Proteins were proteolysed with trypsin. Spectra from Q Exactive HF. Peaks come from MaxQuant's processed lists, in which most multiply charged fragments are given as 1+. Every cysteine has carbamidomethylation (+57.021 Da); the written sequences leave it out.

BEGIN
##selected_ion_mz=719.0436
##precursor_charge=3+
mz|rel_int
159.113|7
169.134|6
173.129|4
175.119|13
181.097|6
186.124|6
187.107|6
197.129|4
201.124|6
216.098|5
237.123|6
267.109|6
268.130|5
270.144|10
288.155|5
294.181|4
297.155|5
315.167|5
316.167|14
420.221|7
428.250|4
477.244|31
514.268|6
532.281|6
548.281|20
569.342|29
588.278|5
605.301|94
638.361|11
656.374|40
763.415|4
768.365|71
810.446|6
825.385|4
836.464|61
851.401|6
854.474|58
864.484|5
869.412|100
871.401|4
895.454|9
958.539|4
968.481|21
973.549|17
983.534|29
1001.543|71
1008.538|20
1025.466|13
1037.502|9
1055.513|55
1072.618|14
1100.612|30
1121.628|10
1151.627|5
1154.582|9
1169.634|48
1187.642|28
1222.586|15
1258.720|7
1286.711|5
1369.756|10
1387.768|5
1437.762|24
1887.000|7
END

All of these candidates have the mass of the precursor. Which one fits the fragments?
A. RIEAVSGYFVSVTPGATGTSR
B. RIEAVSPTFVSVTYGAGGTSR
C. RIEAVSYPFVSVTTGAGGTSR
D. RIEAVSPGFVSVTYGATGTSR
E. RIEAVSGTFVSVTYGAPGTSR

B: RIEAVSPTFVSVTYGAGGTSR. Matched ions (b and y): 4 for A, 18 for B, 8 for C, 5 for D and 5 for E.

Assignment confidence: 0.99
Annotation:
m/z 175.12: y1
m/z 420.22: y4
m/z 477.24: y5
m/z 548.28: y6
m/z 605.30: y7
m/z 768.37: y8
m/z 869.41: y9
m/z 968.48: y10
m/z 1055.51: y11
m/z 1154.58: y12
m/z 569.34: b5
m/z 656.37: b6
m/z 854.47: b8
m/z 1001.54: b9
m/z 1100.61: b10
m/z 1187.64: b11
m/z 1286.71: b12
m/z 1387.77: b13
m/z 588.28: y7-NH3
m/z 851.40: y9-H2O
m/z 1037.50: y11-H2O
m/z 638.36: b6-H2O
m/z 836.46: b8-H2O
m/z 983.53: b9-H2O
m/z 1169.63: b11-H2O
m/z 1369.76: b13-H2O
m/z 973.55: a9
m/z 1072.62: a10
m/z 1258.72: a12
m/z 159.11: int. VS-CO
m/z 173.13: int. VT-CO
m/z 187.11: int. VS
m/z 201.12: int. VT
m/z 216.10: int. GGT
m/z 270.14: int. SVT-H2O
m/z 288.16: int. SVT
m/z 532.28: int. PTFVS